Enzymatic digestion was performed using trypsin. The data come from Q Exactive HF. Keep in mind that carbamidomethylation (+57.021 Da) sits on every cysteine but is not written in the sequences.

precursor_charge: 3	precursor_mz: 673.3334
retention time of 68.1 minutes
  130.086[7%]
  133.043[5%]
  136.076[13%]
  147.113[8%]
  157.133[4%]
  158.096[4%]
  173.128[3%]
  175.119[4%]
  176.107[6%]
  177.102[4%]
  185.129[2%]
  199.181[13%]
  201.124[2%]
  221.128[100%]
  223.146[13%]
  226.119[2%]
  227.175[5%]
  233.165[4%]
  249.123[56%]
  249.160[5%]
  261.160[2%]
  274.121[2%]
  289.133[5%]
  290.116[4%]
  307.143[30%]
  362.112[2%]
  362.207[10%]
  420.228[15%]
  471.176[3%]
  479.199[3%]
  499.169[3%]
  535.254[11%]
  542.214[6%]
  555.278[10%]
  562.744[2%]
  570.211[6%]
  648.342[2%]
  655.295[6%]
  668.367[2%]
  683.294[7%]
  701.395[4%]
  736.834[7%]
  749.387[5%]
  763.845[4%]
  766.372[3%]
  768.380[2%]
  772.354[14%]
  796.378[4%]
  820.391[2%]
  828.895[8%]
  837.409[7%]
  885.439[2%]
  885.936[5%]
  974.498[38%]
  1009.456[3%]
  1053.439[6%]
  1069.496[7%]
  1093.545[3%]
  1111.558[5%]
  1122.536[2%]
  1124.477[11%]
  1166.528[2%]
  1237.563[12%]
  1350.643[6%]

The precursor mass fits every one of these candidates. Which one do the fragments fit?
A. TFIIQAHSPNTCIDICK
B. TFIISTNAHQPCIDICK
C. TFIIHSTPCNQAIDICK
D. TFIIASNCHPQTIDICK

Choose D, TFIIASNCHPQTIDICK.

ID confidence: 0.99
Ions assigned:
y1	147.113
y2	307.143
y3	420.228
y4	535.254
y5	648.342
y6	749.387
y8	974.498
y9	1111.558
y12^2	736.834
y13^2	772.354
y14^2	828.895
y15^2	885.439
b2	249.123
b3	362.207
y1-17	130.086
y2-18	289.133
y2-17	290.116
y9-18	1093.545
y13-17^2	763.845
a2	221.128
int(IA-28)	157.133
int(IA)	185.129
int(II-28)	199.181
int(PQ)	226.119
int(II)	227.175
int(FI-28)	233.165
int(FI)	261.160
int(IC)	274.121
int(SNC)	362.112
int(SNCH)	499.169
int(PQTID)	555.278
immonium C(cam)	133.043